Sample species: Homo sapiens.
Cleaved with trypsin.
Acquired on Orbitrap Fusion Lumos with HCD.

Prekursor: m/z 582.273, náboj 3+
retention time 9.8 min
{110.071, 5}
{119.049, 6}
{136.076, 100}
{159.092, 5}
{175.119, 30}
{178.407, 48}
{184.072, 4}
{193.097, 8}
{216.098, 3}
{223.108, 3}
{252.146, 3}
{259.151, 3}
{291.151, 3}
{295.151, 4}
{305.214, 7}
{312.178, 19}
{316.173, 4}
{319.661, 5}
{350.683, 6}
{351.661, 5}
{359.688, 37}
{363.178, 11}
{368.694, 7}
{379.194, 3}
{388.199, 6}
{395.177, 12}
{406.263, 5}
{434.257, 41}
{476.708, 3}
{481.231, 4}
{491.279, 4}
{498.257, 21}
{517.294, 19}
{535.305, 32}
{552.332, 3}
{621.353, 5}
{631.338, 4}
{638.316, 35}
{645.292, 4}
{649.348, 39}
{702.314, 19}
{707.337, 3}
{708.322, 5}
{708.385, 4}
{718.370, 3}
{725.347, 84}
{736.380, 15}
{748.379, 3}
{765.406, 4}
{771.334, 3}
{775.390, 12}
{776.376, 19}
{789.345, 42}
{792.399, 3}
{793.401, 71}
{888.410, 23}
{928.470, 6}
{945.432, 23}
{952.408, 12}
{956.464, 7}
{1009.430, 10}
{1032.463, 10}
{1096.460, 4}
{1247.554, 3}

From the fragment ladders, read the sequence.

From precursor m/z 582.273 and charge 3+, the neutral mass comes to 1743.797 Da.

y ladder as read from the C-terminus, with water plus a proton (19.018) as the base:
y1 175.119: +156.101 = R
y2 312.178: +137.059 = H
y3 498.257: +186.079 = W
y4 645.292: +147.035 = M(+15.99)
y5 702.314: +57.022 = G
y6 789.345: +87.031 = S
y7 952.408: +163.063 = Y
y8 1009.430: +57.022 = G
y9 1096.460: +87.030 = S
From the final y ion to the whole peptide (MH+): 648.34 = a stretch of undetermined residues

b ladder (N-terminus first), start = proton (1.007):
b1 434.257: +433.250 = E with the terminal +304.21
b2 535.305: +101.048 = T
b3 649.348: +114.043 = N
b4 736.380: +87.032 = S
b5 793.401: +57.021 = G
b6 956.464: +163.063 = Y
b? 1247.554: +291.090 = a gap consistent with C(+57.02) + M
How far from the last b ion to MH+ minus water? 479.24 = a stretch of undetermined residues

matched_peptide = (+304.21)-ETNSGYSGM(+15.99)WHR; calculated_mass = 1743.796 Da.

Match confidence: 0.99
Interpreted peaks:
  110.071 immonium H
  136.076 immonium Y
  159.092 immonium W
  175.119 y(1)
  216.098 internal TN
  295.151 y(2)-NH3
  305.214 whole tag
  312.178 y(2)
  319.661 y(5)-CH4SO 2+
  351.661 y(5) 2+
  363.178 y(6)-CH4SO 2+
  395.177 y(6) 2+
  406.263 a(1)
  434.257 b(1)
  476.708 y(7) 2+
  481.231 y(3)-NH3
  498.257 y(3)
  517.294 b(2)-H2O
  535.305 b(2)
  621.353 a(3)
  631.338 b(3)-H2O
  638.316 y(5)-CH4SO
  645.292 y(4)
  649.348 b(3)
  702.314 y(5)
  708.385 a(4)
  718.370 b(4)-H2O
  725.347 y(6)-CH4SO
  736.380 b(4)
  765.406 a(5)
  771.334 y(6)-H2O
  775.390 b(5)-H2O
  776.376 b(5)-NH3
  789.345 y(6)
  793.401 b(5)
  888.410 y(7)-CH4SO
  928.470 a(6)
  945.432 y(8)-CH4SO
  952.408 y(7)
  956.464 b(6)
  1009.430 y(8)
  1032.463 y(9)-CH4SO
  1096.460 y(9)
  1247.554 b(9)